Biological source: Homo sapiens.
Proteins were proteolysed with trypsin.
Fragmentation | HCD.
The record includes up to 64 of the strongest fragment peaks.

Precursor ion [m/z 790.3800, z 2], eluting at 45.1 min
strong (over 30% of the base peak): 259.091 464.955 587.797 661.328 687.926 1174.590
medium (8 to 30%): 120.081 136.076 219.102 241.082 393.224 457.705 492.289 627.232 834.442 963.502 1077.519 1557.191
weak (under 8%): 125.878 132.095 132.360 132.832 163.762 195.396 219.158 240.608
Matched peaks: y3 +FAR = 393.224, y4 +V = 492.289, y7 +N[+0.9840]QV = 834.442, y8 +E = 963.502, y9 +N = 1077.519, y10 +P = 1174.590, y10 2+ = 587.797, y11 2+ +F = 661.328, b2 +EE = 259.091, b2-H2O = 241.082, immonium F = 120.081
Best match: EEFPNEN[+0.9840]QVVFAR [55%]; EEFPNENQ[+0.9840]VVFAR [30%]
Protein match: Endoplasmic reticulum resident protein 44 (ERP44, Q9BS26)
Species: Homo sapiens
Precursor neutral mass: 1578.745 Da